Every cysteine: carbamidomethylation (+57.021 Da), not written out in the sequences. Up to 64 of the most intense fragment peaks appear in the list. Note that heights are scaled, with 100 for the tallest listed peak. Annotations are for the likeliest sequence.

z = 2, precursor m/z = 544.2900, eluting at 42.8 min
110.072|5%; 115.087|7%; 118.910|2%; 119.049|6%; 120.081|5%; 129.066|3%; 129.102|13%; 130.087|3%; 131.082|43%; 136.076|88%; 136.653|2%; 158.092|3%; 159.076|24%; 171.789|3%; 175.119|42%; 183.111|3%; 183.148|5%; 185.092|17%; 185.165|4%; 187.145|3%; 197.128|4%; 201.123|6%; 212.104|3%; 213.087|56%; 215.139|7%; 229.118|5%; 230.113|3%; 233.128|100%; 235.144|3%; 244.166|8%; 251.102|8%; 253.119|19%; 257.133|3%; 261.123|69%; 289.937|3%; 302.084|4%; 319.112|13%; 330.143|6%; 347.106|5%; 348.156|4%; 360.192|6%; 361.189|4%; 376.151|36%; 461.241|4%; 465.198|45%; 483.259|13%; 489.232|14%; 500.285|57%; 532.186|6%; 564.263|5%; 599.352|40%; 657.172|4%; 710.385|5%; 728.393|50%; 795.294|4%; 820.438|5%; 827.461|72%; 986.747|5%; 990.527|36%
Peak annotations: 175.12: y1; 500.29: y4; 599.35: y5; 728.39: y6; 827.46: y7; 990.53: y8; 261.12: b2; 360.19: b3; 489.23: b4; 158.09: y1-NH3; 483.26: y4-NH3; 710.39: y6-H2O; 233.13: a2; 461.24: a4; 197.13: int VP; 201.12: int VE-CO; 229.12: int VE; 136.08: immonium Y
Best hit: PYVEVPLDR (90%)
Error: -5.1 ppm
Bonds covered: 6 of 8
Source protein: Cell cycle control protein 50B (TMEM30B, Q3MIR4)

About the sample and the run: This sample is of Homo sapiens origin. The method of fragmentation was HCD.